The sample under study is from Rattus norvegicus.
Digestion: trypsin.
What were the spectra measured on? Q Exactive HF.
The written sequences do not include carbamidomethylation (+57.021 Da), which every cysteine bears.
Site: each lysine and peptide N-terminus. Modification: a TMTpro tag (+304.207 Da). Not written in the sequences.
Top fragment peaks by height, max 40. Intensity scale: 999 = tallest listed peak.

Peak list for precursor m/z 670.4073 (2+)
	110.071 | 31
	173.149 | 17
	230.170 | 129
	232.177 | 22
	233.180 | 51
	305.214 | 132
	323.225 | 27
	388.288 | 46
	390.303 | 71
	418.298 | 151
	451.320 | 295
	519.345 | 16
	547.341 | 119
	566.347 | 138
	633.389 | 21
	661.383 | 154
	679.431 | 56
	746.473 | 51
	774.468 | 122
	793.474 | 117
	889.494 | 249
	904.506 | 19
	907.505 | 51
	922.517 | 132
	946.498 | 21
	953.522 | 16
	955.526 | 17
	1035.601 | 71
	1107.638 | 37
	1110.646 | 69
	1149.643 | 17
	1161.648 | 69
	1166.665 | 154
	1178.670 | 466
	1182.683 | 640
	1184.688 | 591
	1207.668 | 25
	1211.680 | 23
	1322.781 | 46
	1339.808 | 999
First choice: LEGGLDK - 99%
Formula: C47[13C]14H104N10[15N]4O18 | Theoretical neutral mass: 1338.8004 Da | Error: -0.3 ppm | Explained intensity: 52% | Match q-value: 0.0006 | Organism: Rattus norvegicus | Stretches of unproven order: none
Annotation:
* 305.214 = intact tag
* 390.303 = a1+
* 418.298 = b1+
* 451.320 = y1+
* 519.345 = a2+
* 547.341 = b2+
* 566.347 = y2+
* 633.389 = a4+
* 661.383 = b4+
* 679.431 = y3+
* 746.473 = a5+
* 774.468 = b5+
* 793.474 = y5+
* 889.494 = b6+
* 904.506 = y6-H2O+
* 922.517 = y6+
* 1339.808 = parent+